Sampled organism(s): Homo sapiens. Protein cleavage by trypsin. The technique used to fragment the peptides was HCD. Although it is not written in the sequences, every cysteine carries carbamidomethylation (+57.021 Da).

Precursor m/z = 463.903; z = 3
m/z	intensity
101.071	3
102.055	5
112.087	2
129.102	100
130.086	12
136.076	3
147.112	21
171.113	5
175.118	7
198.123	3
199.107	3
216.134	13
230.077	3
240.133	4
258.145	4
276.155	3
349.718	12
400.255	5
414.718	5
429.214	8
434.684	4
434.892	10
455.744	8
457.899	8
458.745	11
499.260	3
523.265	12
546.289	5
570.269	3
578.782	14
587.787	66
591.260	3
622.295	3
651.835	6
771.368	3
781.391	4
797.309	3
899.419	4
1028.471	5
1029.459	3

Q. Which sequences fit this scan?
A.
1. SKEEERLNQEK [very high, 99%]

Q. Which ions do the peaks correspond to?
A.
y1: 147.112
y2: 276.155
y7^2: 458.745
y8^2: 523.265
y9^2: 587.787
y10^2: 651.835
y10^3: 434.892
b2: 216.134
b10^2: 622.295
y1-H2O: 129.102
y1-NH3: 130.086
y2-H2O: 258.145
y9-H2O^2: 578.782
b2-H2O: 198.123
b2-NH3: 199.107
parent-H2O^3: 457.899
imm. Q: 101.071
imm. E: 102.055
imm. R-NH3: 112.087